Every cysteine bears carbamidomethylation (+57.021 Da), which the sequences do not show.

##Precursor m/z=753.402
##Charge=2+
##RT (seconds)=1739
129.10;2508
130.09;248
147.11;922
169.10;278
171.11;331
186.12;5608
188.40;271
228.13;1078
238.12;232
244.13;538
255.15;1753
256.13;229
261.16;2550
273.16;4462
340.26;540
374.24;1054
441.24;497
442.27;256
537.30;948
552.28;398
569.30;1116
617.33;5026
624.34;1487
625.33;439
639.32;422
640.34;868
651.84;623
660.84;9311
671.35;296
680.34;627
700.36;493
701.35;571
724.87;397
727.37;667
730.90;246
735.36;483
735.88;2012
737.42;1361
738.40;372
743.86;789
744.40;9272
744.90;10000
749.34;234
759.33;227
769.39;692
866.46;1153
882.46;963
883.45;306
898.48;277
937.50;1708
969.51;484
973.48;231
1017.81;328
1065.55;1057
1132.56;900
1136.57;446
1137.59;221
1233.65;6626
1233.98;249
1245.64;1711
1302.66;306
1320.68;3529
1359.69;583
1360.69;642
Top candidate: GKSPAQAELSYLNK
Estimated confidence: near certain
Also possible: nothing close
Modified residues: none; Molecular formula: C66H108N18O22; Monoisotopic mass: 1504.7886 Da; Bonds covered: 11 of 13; Neutral mass: 1504.789 Da
Fragment annotation: {"y1-H2O+": 129.10, "y1-NH3+": 130.09, "y1+": 147.11, "b2-NH3+": 169.10, "b2+": 186.12, "internal-LN": 228.13, "y2-NH3+": 244.13, "b3-H2O+": 255.15, "b3-NH3+": 256.13, "y2+": 261.16, "b3+": 273.16, "y3+": 374.24, "b5+": 441.24, "y4+": 537.30, "b6-NH3+": 552.28, "b6+": 569.30, "y11++": 617.33, "y5+": 624.34, "b7+": 640.34, "y12-H2O++": 651.84, "y12++": 660.84, "b13++": 680.34, "y6+": 737.42, "prec-H2O++": 744.40, "prec-NH3++": 744.90, "b8+": 769.39, "y7+": 866.46, "b9+": 882.46, "y8+": 937.50, "b10+": 969.51, "y9+": 1065.55, "b11+": 1132.56, "y11+": 1233.65, "b12+": 1245.64, "y12-H2O+": 1302.66, "y12+": 1320.68, "b13+": 1359.69, "b13+ isotope": 1360.69}

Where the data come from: Sample details: run type: standard. Precursor fragmentation: HCD. Sample: chemically synthesised peptides.